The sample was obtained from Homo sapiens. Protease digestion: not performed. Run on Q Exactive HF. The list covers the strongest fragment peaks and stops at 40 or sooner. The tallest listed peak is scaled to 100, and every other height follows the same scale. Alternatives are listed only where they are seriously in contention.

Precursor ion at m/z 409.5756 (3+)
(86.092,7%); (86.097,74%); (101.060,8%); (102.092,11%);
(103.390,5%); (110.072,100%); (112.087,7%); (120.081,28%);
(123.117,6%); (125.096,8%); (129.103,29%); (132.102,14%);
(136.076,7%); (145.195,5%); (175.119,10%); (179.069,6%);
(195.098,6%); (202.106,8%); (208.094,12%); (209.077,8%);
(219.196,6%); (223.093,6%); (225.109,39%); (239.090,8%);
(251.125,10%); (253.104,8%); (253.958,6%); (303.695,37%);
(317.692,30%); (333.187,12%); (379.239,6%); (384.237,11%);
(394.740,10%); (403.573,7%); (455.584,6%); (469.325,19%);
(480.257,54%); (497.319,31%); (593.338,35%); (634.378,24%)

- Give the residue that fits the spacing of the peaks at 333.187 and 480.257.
  The gap is 147.070, which matches phenylalanine (F), residue mass 147.068.

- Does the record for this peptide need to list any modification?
  None to report.

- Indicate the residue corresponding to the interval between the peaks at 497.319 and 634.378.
  The gap amounts to 137.059; the matching residue is histidine (H) at residue mass 137.059.

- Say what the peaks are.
  175.119 (y1 +R); 333.187 (y3 +TG); 480.257 (y4 +F); 593.338 (y5 +I); 384.237 (b3 +RVQ); 497.319 (b4 +L); 634.378 (b5 +H); 317.692 (b5++); 120.081 (b2-NH3++); 469.325 (a4); 403.573 (prec-H2O+++); 86.097 (L/I immonium); 110.072 (H immonium); 112.087 (R-NH3 immonium)

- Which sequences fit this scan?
  RVQLHIFTGR
Assignment confidence: confident, 99%